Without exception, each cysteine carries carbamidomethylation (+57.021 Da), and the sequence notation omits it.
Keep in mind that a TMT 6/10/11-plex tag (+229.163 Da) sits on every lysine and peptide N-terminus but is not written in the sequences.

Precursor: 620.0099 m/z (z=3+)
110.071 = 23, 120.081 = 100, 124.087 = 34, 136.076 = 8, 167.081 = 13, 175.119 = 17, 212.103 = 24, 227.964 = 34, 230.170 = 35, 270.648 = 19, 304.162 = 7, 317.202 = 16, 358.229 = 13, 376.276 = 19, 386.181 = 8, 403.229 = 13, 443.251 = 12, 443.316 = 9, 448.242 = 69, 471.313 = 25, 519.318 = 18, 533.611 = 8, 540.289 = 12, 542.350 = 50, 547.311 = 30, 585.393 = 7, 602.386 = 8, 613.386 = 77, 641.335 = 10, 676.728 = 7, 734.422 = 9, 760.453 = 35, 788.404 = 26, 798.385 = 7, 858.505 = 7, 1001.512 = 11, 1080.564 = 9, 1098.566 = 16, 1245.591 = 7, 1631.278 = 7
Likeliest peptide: QLAAFPNVFTHVER
Chance of being right: 99%
Modifications: only the fixed ones; Monoisotopic mass: 1857.0100 Da; Bond coverage: 12 of 13
Fragment matches: imm H = 110.071, imm F = 120.081, y1 = 175.119, internal PN = 212.103, cleaved tag = 230.170, y4++ = 270.648, y2 = 304.162, b1 = 358.229, internal FTH = 386.181, y3 = 403.229, a2 = 443.316, b2 = 471.313, y4 = 540.289, b3 = 542.350, a4 = 585.393, b4 = 613.386, y5 = 641.335, b5 = 760.453, y6 = 788.404, y8 = 1001.512, y9-H2O = 1080.564, y9 = 1098.566

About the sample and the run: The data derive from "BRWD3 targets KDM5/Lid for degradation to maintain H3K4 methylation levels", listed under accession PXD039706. Taxon: Drosophila melanogaster. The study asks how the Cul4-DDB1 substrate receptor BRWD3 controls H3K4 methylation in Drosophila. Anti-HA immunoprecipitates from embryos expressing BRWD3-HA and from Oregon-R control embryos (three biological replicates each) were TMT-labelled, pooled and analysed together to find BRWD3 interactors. The peptides result from digestion with trypsin. Spectra were acquired by HCD fragmentation; the instrument was Orbitrap Fusion.